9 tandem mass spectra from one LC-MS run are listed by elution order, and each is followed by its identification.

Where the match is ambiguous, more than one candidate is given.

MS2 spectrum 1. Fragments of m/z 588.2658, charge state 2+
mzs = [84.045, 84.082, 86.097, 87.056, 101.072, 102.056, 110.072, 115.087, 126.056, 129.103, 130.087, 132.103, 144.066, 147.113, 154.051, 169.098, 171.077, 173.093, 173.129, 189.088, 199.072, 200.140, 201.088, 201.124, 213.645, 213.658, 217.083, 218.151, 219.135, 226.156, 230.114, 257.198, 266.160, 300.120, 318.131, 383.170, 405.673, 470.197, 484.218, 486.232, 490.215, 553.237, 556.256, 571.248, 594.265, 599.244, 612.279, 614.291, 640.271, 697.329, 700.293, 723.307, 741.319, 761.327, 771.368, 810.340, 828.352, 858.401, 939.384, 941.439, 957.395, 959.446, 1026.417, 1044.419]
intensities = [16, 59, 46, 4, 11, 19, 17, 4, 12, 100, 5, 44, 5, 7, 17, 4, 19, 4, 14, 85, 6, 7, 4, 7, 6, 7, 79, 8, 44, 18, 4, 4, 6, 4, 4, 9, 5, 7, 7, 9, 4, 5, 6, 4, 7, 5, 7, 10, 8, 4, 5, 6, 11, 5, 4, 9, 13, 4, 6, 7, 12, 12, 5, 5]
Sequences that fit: {"SETSGHTQESL": 0.99}
Protein: Proliferation marker protein Ki-67 (MKI67, P46013) | Residues: 2686-2696 | Taxon: Homo sapiens | Order taken from the database: S1-E2, G5-H6
Peak labels:
132.103: y1+ +L
219.135: y2+ +S
771.368: y7+
858.401: y8+ +S
959.446: y9+ +T
217.083: b2+ +SE
318.131: b3+ +T
599.244: b6+ +SGH
700.293: b7+ +T
828.352: b8+ +Q
957.395: b9+ +E
1044.419: b10+ +S
201.124: y2-H2O+
941.439: y9-H2O+
199.072: b2-H2O+
810.340: b8-H2O+
405.673: b8-H2O++
939.384: b9-H2O+
470.197: b9-H2O++
1026.417: b10-H2O+
189.088: a2+
571.248: a6+
230.114: internal-TQ
383.170: internal-TSGH
84.045: imm E-H2O
86.097: imm L/I
101.072: imm Q
102.056: imm E
110.072: imm H

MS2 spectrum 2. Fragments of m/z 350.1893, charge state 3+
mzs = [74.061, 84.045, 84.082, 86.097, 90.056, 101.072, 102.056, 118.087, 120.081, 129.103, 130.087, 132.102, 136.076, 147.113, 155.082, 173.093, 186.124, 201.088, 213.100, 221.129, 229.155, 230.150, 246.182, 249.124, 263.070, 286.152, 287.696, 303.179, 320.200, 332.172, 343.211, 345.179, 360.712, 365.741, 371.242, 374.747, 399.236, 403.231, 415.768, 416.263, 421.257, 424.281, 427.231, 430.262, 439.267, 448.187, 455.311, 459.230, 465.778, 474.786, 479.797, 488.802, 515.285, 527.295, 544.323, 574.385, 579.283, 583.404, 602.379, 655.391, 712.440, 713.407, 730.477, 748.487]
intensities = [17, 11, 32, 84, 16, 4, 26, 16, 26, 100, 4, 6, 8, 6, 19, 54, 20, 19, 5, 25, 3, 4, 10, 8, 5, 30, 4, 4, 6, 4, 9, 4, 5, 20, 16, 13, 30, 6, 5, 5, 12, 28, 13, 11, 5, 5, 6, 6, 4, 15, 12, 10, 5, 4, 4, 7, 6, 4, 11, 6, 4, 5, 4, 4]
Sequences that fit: {"REIAGKM[+15.9949]DL": 0.99}
Protein: Rho guanine nucleotide exchange factor 18 (ARHGEF18, Q6ZSZ5) | Residues: 655-663 | Taxon: Homo sapiens | Order taken from the database: R1-E2, M7-D8
Peak labels:
132.102: y1+ +L
579.283: y5+
286.152: b2+ +RE
399.236: b3+ +I
527.295: b5+ +AG
655.391: b6+ +K
459.230: b8++ +M[+15.9949]D
515.285: y5-CH4SO+
371.242: a3+
448.187: internal-GKM[+15.9949]D
84.045: imm E-H2O
84.082: imm K-NH3
86.097: imm L/I
102.056: imm E

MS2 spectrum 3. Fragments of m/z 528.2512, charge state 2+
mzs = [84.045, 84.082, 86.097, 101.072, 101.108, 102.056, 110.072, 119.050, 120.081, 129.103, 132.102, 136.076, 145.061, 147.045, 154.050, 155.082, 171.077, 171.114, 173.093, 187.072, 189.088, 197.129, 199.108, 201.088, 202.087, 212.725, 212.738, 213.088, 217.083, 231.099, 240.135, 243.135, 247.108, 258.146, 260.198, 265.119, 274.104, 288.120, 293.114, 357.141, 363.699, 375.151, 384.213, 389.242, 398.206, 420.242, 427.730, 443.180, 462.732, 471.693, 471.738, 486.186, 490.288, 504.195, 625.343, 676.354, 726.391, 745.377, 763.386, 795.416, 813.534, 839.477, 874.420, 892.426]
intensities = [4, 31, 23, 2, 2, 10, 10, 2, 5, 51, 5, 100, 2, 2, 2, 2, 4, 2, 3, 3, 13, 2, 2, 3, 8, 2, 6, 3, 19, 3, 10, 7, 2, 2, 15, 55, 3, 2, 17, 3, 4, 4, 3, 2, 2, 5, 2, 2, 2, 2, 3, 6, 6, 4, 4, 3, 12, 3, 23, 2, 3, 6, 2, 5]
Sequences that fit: {"YESGETEKL": 0.99}
Protein: Regulator of microtubule dynamics protein 1 (RMDN1, Q96DB5) | Residues: 94-102 | Taxon: Homo sapiens | Order taken from the database: G4-E5
Peak labels:
132.102: y1+ +L
260.198: y2+ +K
389.242: y3+ +E
490.288: y4+ +T
676.354: y6+ +GE
763.386: y7+ +S
892.426: y8+ +E
293.114: b2+ +YE
745.377: y7-H2O+
874.420: y8-H2O+
265.119: a2+
145.061: internal-SG
187.072: internal-GE
213.088: internal-ET-H2O
231.099: internal-ET
240.135: internal-EK-H2O
258.146: internal-EK
274.104: internal-ESG
288.120: internal-GET
375.151: internal-SGET
84.045: imm E-H2O
84.082: imm K-NH3
86.097: imm L/I
101.108: imm K
102.056: imm E
136.076: imm Y
Likely interfering peptide: SELTARHEL, charge 2, m/z 528.28; its peaks: b2+ 217.083, y3+ 398.206, y5+ 625.343, y6+ 726.391, b7+ 795.416, y7+ 839.477

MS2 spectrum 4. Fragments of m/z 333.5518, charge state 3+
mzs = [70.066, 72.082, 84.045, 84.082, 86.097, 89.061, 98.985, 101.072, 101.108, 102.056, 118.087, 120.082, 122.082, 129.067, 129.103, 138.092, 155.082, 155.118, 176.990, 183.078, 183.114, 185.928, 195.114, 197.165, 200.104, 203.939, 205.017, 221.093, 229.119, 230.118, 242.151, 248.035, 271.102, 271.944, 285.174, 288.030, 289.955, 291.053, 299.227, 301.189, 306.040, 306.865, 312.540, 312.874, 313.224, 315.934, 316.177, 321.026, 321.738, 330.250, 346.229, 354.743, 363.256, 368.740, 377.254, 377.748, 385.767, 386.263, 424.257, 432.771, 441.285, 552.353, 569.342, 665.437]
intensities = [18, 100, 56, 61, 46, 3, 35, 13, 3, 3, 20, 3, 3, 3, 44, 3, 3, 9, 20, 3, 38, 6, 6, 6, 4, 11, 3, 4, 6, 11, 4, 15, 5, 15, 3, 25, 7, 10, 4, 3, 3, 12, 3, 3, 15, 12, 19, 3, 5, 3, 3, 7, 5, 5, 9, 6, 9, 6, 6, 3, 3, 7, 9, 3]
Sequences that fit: {"KLAKLQAQV": 0.90}
Order taken from the database: K1-A3, K4-A7
Peak labels:
118.087: y1+ +V
313.224: b3+ +KLA
377.254: b7++
441.285: b8++ +Q
229.119: y2-NH3+
665.437: b6-NH3+
368.740: b7-NH3++
432.771: b8-NH3++
101.108: a1+
72.082: imm V
84.045: imm Q-NH3
84.082: imm K-NH3
86.097: imm L/I
101.072: imm Q

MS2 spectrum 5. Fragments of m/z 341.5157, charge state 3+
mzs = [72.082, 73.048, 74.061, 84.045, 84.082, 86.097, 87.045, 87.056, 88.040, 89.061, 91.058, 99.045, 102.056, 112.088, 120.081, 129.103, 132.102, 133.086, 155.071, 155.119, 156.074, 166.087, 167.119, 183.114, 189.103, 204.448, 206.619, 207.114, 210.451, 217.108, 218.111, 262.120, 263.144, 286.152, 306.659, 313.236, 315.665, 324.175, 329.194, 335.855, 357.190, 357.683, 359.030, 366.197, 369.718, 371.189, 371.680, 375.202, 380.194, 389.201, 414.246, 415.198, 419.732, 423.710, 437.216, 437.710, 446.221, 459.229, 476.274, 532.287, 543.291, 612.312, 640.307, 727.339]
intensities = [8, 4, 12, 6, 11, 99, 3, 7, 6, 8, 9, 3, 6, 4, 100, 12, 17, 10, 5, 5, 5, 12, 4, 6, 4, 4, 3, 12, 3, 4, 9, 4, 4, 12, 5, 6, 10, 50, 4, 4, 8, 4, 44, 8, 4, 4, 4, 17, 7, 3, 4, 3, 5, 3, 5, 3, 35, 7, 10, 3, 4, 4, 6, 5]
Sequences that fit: {"REKESFNL": 0.99}
Protein: E3 ubiquitin-protein ligase BRE1B (RNF40, O75150) | Residues: 898-905 | Taxon: Homo sapiens | Order taken from the database: R1-E2
Peak labels:
132.102: y1+ +L
286.152: b2+ +RE
414.246: b3+ +K
543.291: b4+ +E
315.665: b5++ +S
389.201: b6++ +F
446.221: b7++ +N
375.202: y3-H2O+
263.144: b4-H2O++
612.312: b5-H2O+
306.659: b5-H2O++
380.194: b6-H2O++
437.216: b7-H2O++
437.710: b7-NH3++
262.120: internal-FN
84.045: imm E-H2O
84.082: imm K-NH3
86.097: imm L/I
87.056: imm N
102.056: imm E
112.088: imm R-NH3
120.081: imm F

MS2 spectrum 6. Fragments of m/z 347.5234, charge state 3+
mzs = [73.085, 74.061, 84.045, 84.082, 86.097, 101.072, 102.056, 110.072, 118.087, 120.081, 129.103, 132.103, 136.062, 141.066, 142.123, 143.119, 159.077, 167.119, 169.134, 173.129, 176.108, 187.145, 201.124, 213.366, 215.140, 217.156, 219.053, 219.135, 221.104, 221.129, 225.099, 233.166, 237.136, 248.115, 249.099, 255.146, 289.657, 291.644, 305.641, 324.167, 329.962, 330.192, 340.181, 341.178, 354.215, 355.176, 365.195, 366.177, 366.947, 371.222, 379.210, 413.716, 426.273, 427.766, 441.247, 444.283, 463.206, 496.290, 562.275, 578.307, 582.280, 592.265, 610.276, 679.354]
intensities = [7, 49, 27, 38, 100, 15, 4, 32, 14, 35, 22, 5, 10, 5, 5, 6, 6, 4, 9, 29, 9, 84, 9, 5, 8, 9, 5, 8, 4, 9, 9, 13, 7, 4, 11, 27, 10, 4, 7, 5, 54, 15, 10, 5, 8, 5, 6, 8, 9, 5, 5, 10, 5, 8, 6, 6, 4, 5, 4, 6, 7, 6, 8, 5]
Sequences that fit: {"TLFTHSHVV": 0.99}
Protein: Serine/threonine-protein kinase 36 (STK36, Q9NRP7) | Residues: 789-797 | Taxon: Homo sapiens | Order taken from the database: T1-L2
Peak labels:
118.087: y1+ +V
217.156: y2+ +V
354.215: y3+ +H
441.247: y4+ +S
221.129: y4++
578.307: y5+ +H
289.657: y5++
679.354: y6+ +T
340.181: y6++
413.716: y7++ +F
215.140: b2+ +TL
74.061: a1+
187.145: a2+
225.099: internal-HS
237.136: internal-HV
324.167: internal-SHV
463.206: internal-THSH
86.097: imm L/I
110.072: imm H
120.081: imm F

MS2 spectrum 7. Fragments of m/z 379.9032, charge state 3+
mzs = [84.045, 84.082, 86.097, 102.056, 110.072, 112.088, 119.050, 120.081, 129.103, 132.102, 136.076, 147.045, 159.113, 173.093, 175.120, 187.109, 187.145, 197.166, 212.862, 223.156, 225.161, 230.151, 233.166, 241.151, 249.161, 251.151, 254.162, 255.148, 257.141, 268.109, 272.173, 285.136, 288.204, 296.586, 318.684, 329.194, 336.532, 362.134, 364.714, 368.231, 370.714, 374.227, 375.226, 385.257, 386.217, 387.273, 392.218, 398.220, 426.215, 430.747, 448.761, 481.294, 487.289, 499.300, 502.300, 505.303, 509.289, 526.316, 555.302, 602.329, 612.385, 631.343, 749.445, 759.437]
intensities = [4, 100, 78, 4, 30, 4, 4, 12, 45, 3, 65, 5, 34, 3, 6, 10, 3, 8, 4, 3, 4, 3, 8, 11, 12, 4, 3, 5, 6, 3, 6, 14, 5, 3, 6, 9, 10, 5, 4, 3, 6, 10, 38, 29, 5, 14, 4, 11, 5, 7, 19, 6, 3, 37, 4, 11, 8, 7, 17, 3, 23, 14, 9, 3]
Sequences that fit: {"KIFHINPRL": 0.99}
Protein: DNA-directed RNA polymerase II subunit RPB1 (POLR2A, P24928) | Residues: 992-1000 | Taxon: Homo sapiens | Order taken from the database: none
Peak labels:
132.102: y1+ +L
288.204: y2+ +R
385.257: y3+ +P
499.300: y4+ +N
612.385: y5+ +I
749.445: y6+ +H
375.226: y6++
448.761: y7++ +F
505.303: y8++ +I
526.316: b4+
368.231: y3-NH3+
481.294: y4-H2O+
225.161: b2-NH3+
509.289: b4-NH3+
255.148: b4-NH3++
374.227: precursor-NH3+++
398.220: internal-IFH
84.082: imm K-NH3
86.097: imm L/I
110.072: imm H
112.088: imm R-NH3
120.081: imm F

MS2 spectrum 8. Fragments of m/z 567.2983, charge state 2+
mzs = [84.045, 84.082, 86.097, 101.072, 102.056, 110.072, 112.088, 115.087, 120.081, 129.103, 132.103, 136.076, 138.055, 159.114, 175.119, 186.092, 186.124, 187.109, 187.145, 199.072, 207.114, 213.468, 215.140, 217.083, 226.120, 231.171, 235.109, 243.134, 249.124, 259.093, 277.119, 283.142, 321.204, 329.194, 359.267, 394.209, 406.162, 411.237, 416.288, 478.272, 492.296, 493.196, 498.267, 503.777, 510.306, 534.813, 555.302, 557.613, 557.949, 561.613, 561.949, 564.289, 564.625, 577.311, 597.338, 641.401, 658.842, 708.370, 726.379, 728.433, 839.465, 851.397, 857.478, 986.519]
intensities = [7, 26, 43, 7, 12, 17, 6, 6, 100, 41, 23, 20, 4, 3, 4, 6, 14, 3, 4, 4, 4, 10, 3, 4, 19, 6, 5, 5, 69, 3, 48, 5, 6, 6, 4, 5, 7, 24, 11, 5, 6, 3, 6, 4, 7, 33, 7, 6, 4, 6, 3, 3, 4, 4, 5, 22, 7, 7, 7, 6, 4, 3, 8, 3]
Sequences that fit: {"FEESPQGKVL": 0.99}
Protein: Regulating synaptic membrane exocytosis protein 2 (RIMS2, Q9UQ26) | Residues: 1329-1338 | Taxon: Homo sapiens | Order taken from the database: P5-Q6
Peak labels:
132.103: y1+ +L
231.171: y2+ +V
359.267: y3+ +K
416.288: y4+ +G
641.401: y6+ +PQ
321.204: y6++
728.433: y7+ +S
857.478: y8+ +E
986.519: y9+ +E
277.119: b2+ +FE
406.162: b3+ +E
493.196: b4+ +S
839.465: y8-H2O+
249.124: a2+
186.124: internal-GK
199.072: internal-ES-H2O
217.083: internal-ES
226.120: internal-PQ
259.093: internal-EE
283.142: internal-PQG
411.237: internal-PQGK
510.306: internal-PQGKV
84.045: imm E-H2O
84.082: imm K-NH3
86.097: imm L/I
101.072: imm Q
102.056: imm E
120.081: imm F

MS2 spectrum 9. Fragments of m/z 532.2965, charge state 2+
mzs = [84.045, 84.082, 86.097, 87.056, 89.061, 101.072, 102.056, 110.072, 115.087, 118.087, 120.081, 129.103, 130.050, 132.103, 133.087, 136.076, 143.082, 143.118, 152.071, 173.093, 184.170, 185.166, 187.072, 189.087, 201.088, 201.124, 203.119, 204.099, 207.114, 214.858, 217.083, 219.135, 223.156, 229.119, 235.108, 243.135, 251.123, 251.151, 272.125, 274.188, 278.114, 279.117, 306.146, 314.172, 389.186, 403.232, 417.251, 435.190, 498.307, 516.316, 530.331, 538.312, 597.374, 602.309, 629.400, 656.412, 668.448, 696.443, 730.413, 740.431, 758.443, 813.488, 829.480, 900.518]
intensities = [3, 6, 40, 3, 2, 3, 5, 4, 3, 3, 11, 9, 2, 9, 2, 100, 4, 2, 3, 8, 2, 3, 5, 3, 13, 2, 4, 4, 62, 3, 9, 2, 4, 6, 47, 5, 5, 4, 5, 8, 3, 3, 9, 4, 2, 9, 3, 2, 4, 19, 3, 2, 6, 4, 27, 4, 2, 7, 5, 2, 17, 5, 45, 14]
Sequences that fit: {"YAAELIERV": 0.99}
Protein: DDB1- and CUL4-associated factor 1 (DCAF1, Q9Y4B6) | Residues: 808-816 | Taxon: Homo sapiens | Order taken from the database: none
Peak labels:
118.087: y1+ +V
274.188: y2+ +R
403.232: y3+ +E
516.316: y4+ +I
629.400: y5+ +L
758.443: y6+ +E
829.480: y7+ +A
900.518: y8+ +A
235.108: b2+ +YA
306.146: b3+ +A
435.190: b4+ +E
498.307: y4-H2O+
740.431: y6-H2O+
207.114: a2+
115.087: internal-AA-CO
143.082: internal-AA
173.093: internal-AE-CO
201.088: internal-AE
243.135: internal-EL
272.125: internal-AAE
314.172: internal-AEL
84.045: imm E-H2O
86.097: imm L/I
102.056: imm E
136.076: imm Y

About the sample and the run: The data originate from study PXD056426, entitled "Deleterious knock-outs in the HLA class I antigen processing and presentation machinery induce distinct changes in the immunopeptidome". The analysed material came from Homo sapiens. Protease: none. The instrument in this experiment was Q Exactive HF; ions were fragmented by HCD.